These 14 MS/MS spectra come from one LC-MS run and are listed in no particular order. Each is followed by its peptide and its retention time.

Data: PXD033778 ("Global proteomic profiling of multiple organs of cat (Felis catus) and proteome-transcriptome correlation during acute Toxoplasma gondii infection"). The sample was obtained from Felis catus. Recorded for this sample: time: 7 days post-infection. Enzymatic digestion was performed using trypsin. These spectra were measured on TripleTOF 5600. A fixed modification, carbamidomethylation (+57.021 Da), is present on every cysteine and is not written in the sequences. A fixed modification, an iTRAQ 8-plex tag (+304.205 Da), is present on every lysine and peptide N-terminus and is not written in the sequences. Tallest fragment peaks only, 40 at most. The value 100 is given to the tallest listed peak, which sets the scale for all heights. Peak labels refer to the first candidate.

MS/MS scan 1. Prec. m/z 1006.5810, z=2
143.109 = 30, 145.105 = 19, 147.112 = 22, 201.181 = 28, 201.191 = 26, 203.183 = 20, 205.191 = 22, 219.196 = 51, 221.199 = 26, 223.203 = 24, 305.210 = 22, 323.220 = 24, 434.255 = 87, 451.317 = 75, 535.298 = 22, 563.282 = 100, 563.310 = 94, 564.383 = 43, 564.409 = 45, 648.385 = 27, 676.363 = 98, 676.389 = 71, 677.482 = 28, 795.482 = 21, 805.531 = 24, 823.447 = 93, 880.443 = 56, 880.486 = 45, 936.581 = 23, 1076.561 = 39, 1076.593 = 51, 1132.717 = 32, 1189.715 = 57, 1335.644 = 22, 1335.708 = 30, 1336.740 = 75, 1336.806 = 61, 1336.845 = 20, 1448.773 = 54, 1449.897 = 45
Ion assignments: 451.317 (y1), 564.409 (y2), 677.482 (y3), 805.531 (y4), 936.581 (y5), 1132.717 (y7), 1189.715 (y8), 1336.806 (y9), 1449.897 (y10), 434.255 (b1), 676.389 (b3), 823.447 (b4), 880.486 (b5), 1076.593 (b7), 1335.708 (b9), 1448.773 (b10), 535.298 (a2), 648.385 (a3), 305.210 (tag ion)
Suggested sequence: EEIFGPVMQILK
Conf.: 0.99
Elution time: 51.7 minutes

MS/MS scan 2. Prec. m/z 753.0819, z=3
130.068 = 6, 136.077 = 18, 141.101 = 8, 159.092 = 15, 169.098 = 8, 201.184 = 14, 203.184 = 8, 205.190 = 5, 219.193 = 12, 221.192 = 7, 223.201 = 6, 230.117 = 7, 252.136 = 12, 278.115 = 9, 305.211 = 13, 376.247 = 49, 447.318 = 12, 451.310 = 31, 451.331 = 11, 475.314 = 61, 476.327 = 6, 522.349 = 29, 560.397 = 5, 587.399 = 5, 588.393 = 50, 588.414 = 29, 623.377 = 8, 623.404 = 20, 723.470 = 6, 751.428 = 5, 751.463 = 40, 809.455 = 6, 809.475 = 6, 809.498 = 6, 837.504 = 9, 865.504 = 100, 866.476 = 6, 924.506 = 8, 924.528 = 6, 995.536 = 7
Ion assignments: 451.310 (y1), 522.349 (y2), 623.404 (y3), 809.475 (y4), 924.506 (y5), 995.536 (y6), 376.247 (b1), 475.314 (b2), 588.393 (b3), 751.463 (b4), 865.504 (b5), 447.318 (a2), 560.397 (a3), 723.470 (a4), 837.504 (a5), 136.077 (Imm-Y), 159.092 (Imm-W), 305.211 (tag ion)
Suggested sequence: AVIYNPATQADWTAK
Conf.: 0.99
Elution time: 34.3 minutes

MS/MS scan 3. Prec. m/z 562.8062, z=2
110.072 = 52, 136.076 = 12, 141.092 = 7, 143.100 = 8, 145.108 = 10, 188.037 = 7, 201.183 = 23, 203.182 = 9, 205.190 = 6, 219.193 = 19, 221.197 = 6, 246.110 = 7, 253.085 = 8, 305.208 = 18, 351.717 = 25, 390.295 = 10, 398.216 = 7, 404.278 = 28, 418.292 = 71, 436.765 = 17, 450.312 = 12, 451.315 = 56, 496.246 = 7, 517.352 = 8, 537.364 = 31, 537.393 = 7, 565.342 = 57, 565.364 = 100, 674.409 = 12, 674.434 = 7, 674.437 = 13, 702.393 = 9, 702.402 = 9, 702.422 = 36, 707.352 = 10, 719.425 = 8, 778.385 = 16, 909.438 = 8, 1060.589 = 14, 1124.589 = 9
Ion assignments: 253.085 (y2), 418.292 (b1), 565.364 (b2), 702.422 (b3), 436.765 (b5(2+)), 246.110 (y3-CH4SO), 496.246 (y5-CH4SO), 390.295 (a1), 537.364 (a2), 674.434 (a3), 398.216 (internal FHL), 110.072 (Imm-H)
Suggested sequence: LFHLGM[+15.9949]S
Conf.: 0.95
Elution time: 33.1 minutes

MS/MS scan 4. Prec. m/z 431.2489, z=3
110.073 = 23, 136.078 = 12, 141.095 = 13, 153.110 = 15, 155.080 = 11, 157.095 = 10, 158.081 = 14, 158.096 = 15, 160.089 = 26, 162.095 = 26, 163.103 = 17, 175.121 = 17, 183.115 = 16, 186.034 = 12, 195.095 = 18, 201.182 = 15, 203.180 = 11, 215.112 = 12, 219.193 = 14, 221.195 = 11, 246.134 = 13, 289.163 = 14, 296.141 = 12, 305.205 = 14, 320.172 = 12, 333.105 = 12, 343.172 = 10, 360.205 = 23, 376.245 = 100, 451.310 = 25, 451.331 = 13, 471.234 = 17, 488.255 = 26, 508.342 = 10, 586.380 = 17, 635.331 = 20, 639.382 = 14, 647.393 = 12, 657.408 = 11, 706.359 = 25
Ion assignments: 175.121 (y1), 289.163 (y3), 360.205 (y4), 488.255 (y5), 635.331 (y6), 706.359 (y7), 376.245 (b1), 586.380 (b3), 215.112 (y2-NH3), 343.172 (y4-NH3), 471.234 (y5-NH3)
Suggested sequence: APLAFQAGGR
Conf.: 0.99
Elution time: 27.3 minutes

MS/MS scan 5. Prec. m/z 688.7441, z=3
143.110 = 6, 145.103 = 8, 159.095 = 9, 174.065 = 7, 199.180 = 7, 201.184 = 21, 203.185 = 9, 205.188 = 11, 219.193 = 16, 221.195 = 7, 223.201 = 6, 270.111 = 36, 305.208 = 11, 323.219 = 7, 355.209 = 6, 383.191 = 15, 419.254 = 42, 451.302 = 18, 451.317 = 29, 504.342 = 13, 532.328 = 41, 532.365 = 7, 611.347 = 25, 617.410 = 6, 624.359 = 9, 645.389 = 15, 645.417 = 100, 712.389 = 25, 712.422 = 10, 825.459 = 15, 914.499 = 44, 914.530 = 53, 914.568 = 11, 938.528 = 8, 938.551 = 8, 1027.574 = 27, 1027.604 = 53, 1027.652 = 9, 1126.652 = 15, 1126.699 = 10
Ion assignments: 451.317 (y1), 611.347 (y2), 712.389 (y3), 938.551 (y5), 419.254 (b1), 645.417 (b3), 914.530 (b6), 1027.604 (b7), 1126.699 (b8), 624.359 (y8-H2O(2+)), 504.342 (a2), 383.191 (internal LPGD)
Suggested sequence: NILPGDLVILTCK
Conf.: 0.99
Elution time: 44.9 minutes

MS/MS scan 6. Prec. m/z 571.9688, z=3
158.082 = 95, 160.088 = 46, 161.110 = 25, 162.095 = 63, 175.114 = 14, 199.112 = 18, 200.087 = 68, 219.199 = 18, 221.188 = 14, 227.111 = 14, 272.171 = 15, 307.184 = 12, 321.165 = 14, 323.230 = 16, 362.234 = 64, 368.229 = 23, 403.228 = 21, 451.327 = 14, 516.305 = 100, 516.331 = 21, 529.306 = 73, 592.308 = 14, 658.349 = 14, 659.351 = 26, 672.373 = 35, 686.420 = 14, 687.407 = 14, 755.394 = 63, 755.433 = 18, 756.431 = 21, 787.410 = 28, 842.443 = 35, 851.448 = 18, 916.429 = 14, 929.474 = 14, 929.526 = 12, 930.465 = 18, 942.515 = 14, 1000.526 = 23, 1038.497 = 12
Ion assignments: 529.306 (y5), 658.349 (y6), 755.394 (y7), 842.443 (y8), 929.474 (y9), 1000.526 (y10), 362.234 (b1), 516.305 (b3), 368.229 (y3-NH3), 321.165 (y6-NH3(2+))
Suggested sequence: GPGPTASSPEGSPLR
Conf.: 0.99
Elution time: 19.2 minutes

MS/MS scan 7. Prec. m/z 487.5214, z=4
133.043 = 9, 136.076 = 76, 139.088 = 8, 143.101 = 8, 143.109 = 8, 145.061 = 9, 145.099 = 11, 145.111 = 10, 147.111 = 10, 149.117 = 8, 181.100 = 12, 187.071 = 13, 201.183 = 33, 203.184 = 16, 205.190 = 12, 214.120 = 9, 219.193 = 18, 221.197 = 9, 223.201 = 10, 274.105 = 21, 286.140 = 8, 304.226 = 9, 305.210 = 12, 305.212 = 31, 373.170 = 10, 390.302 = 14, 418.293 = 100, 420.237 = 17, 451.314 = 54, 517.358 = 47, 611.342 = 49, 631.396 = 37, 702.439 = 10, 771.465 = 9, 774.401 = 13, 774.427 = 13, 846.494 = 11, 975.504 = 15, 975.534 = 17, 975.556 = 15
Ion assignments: 451.314 (y1), 611.342 (y2), 774.401 (y3), 418.293 (b1), 517.358 (b2), 631.396 (b3), 702.439 (b4), 846.494 (b6), 975.534 (b7), 771.465 (b5-H2O), 390.302 (a1), 187.071 (internal GE), 373.170 (internal SGEV), 133.043 (Imm-C(cam)), 136.076 (Imm-Y), 305.210 (tag ion)
Suggested sequence: LVNASGEVVYCK
Conf.: 0.99
Elution time: 30.6 minutes

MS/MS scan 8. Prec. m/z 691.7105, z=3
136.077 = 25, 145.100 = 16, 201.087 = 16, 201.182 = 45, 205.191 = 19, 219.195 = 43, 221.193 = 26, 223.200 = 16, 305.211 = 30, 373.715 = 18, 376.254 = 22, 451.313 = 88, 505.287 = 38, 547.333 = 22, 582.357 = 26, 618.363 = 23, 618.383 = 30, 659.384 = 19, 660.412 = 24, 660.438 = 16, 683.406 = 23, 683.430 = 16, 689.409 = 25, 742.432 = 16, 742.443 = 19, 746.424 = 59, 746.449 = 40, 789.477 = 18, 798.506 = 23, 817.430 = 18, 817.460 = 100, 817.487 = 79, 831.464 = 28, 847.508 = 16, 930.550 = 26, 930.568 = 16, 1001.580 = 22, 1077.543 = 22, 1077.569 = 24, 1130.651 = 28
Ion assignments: 451.313 (y1), 582.357 (y2), 683.406 (y3), 376.254 (b1), 505.287 (b2), 618.383 (b3), 689.409 (b4), 746.424 (b5), 817.460 (b6), 930.550 (b7), 1001.580 (b8), 1130.651 (b9), 789.477 (a6), 201.087 (internal AE), 305.211 (tag ion)
Suggested sequence: AELAGALAEMETMK
Conf.: 0.99
Elution time: 47.7 minutes

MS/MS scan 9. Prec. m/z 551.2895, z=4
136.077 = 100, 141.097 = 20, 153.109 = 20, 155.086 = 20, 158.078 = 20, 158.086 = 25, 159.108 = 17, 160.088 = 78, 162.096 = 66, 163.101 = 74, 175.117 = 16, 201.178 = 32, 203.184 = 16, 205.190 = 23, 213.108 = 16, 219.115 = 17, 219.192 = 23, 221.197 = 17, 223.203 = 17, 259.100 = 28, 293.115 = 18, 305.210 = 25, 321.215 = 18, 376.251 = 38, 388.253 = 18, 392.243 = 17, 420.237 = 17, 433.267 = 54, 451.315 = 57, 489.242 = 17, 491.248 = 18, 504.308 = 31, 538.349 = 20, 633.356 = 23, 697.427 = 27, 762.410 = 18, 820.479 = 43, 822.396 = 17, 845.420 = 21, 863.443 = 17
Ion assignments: 451.315 (y1), 538.349 (y2), 820.479 (y5), 433.267 (b1), 504.308 (b2), 633.356 (b3), 863.443 (b5), 845.420 (b5-H2O), 136.077 (Imm-Y), 305.210 (tag ion)
Suggested sequence: QAEETYENIPGQSK
Conf.: 0.99
Elution time: 25.3 minutes

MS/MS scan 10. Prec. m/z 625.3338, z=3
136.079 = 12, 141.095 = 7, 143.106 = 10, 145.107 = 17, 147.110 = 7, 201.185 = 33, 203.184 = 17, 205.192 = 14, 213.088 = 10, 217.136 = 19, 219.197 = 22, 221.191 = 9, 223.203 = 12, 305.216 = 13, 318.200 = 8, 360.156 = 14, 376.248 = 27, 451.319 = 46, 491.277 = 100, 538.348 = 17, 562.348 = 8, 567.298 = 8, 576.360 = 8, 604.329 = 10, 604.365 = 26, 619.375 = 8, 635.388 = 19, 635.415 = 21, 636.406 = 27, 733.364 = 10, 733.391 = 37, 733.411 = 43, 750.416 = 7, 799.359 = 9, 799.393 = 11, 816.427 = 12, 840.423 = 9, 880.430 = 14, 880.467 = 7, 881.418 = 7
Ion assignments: 451.319 (y1), 538.348 (y2), 635.415 (y3), 318.200 (y3(2+)), 750.416 (y4), 376.248 (b1), 491.277 (b2), 604.365 (b3), 733.411 (b4), 880.430 (b5), 880.467 (y5-NH3), 576.360 (a3), 213.088 (internal DP), 360.156 (internal PFD)
Suggested sequence: ADIEM[+15.9949]PFDPSK
Conf.: 0.90
Elution time: 29.2 minutes

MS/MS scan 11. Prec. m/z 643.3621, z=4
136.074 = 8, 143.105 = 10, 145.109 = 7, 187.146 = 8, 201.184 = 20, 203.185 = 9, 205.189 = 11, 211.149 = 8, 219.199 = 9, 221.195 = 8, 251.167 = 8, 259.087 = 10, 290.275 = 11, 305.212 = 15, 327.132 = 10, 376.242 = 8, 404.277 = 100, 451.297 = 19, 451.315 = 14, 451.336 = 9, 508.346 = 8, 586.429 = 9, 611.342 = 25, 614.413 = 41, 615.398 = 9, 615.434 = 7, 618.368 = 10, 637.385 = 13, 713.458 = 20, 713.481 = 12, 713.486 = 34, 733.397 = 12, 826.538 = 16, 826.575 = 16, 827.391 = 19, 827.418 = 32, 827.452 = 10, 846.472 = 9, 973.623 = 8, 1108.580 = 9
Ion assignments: 451.315 (y1), 611.342 (y2), 827.418 (y4), 404.277 (b1), 614.413 (b3), 713.486 (b4), 826.575 (b5), 973.623 (b6), 305.212 (tag ion)
Suggested sequence: VPIVLFALEENTISECK
Conf.: 0.99
Elution time: 53.2 minutes

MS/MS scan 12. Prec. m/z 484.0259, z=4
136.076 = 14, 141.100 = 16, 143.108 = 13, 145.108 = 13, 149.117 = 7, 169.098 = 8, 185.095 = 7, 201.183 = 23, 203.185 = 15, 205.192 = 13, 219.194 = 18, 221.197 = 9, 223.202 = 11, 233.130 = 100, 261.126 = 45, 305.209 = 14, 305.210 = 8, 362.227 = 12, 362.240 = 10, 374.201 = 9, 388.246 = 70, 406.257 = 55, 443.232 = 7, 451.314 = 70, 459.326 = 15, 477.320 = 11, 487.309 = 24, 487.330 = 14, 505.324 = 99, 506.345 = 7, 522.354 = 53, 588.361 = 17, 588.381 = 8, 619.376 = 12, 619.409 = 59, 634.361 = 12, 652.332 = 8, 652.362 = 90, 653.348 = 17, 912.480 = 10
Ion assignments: 451.314 (y1), 522.354 (y2), 619.409 (y3), 406.257 (b1), 505.324 (b2), 652.362 (b3), 912.480 (b5), 487.309 (b2-H2O), 588.361 (b3-CH4SO), 634.361 (b3-H2O), 141.100 (internal PA-CO), 169.098 (internal PA), 136.076 (Imm-Y), 305.210 (tag ion)
Suggested sequence: TVM[+15.9949]PYISTTPAK
Conf.: 0.99
Elution time: 26.6 minutes

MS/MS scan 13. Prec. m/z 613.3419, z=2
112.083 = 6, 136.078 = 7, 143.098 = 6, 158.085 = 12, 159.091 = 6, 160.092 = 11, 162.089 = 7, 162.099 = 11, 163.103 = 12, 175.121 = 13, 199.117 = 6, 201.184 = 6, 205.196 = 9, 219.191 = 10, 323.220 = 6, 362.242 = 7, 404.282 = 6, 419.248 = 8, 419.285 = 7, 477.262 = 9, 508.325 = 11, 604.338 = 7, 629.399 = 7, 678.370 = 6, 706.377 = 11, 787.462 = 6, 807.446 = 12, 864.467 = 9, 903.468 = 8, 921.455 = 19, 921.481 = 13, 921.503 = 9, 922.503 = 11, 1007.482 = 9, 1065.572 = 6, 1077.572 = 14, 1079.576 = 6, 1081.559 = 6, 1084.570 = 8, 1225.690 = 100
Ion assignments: 175.121 (y1), 807.446 (y7), 864.467 (y8), 362.242 (b1), 629.399 (b4), 1225.690 (precursor), 136.078 (Imm-Y)
Suggested sequence: GGPLTGTYR
Conf.: 0.99
Elution time: 20.4 minutes

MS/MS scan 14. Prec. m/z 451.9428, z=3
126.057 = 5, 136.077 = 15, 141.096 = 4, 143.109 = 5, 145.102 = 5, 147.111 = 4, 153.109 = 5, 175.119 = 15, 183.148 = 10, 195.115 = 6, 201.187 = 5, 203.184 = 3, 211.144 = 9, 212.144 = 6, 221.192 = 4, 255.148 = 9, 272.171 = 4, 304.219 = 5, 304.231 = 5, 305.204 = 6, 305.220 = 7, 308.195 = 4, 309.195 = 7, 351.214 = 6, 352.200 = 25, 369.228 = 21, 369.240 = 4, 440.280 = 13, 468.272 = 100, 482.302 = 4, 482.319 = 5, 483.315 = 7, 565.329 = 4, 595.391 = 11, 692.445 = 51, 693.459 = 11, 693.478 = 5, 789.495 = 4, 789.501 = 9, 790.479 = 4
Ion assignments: 175.119 (y1), 272.171 (y2), 369.228 (y3), 482.302 (y4), 595.391 (y5), 692.445 (y6), 789.501 (y7), 468.272 (b1), 565.329 (b2), 255.148 (y2-NH3), 351.214 (y3-H2O), 352.200 (y3-NH3), 440.280 (a1), 183.148 (internal PL-CO), 195.115 (internal PP), 211.144 (internal PL), 308.195 (internal PPL), 136.077 (Imm-Y)
Suggested sequence: YPPPLIPPR
Conf.: 0.99
Elution time: 30.3 minutes